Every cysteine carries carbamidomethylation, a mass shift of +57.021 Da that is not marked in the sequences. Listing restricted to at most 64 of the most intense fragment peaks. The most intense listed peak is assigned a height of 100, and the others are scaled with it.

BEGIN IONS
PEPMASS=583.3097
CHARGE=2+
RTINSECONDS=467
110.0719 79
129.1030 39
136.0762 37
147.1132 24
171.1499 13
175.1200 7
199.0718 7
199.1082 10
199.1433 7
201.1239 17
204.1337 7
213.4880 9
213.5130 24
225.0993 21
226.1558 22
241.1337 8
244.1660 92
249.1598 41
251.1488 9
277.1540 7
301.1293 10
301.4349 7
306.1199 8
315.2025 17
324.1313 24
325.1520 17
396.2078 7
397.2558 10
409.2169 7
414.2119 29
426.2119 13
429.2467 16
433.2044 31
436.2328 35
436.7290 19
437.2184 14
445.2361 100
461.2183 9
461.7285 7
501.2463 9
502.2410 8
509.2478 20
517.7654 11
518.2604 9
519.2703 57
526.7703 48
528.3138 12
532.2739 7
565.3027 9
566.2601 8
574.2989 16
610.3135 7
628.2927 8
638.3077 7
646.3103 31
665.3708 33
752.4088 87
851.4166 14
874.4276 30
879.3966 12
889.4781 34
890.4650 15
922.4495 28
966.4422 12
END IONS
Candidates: {"IYHSHVNAPK": "high, 99%"}
Mods: none; Chemical formula: C53H80N16O14; Theoretical neutral mass: 1164.6040 Da; Cleavages seen: 9 of 9; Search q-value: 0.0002; Protein match: ferroxidase (cp, Q7ZU12); Protein positions: 181-190; Organism: Danio rerio
Peak annotations: imm. H (110.0719), y1-H2O (129.1030), imm. Y (136.0762), y1 (147.1132), int. HS (225.0993), y2-H2O (226.1558), y2 (244.1660), a2 (249.1598), b2 (277.1540), int. YH (301.1293), y3 (315.2025), b3-H2O (396.2078), b3 (414.2119), b7^2 (426.2119), y4 (429.2467), y8-H2O^2 (436.2328), y8-NH3^2 (436.7290), y8^2 (445.2361), b8^2 (461.7285), b4 (501.2463), y9-H2O^2 (517.7654), y9-NH3^2 (518.2604), y9^2 (526.7703), y5 (528.3138), prec-H2O^2 (574.2989), a5 (610.3135), b5 (638.3077), y6 (665.3708), y7 (752.4088), b7 (851.4166), y8 (889.4781), b8 (922.4495)

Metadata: The biological material was derived from Danio rerio. GI tract homogenized in 1% SDS with sonication; proteins run ~2 cm into 12% SDS-PAGE, in-gel reduction, alkylation and trypsin digestion; peptides extracted with formic acid/acetonitrile; label-free LC-MS/MS on Q Exactive HF. Sample conditions: material: gastrointestinal tract. Protease for the digest: trypsin. Instrument: Q Exactive HF (fragmentation by HCD).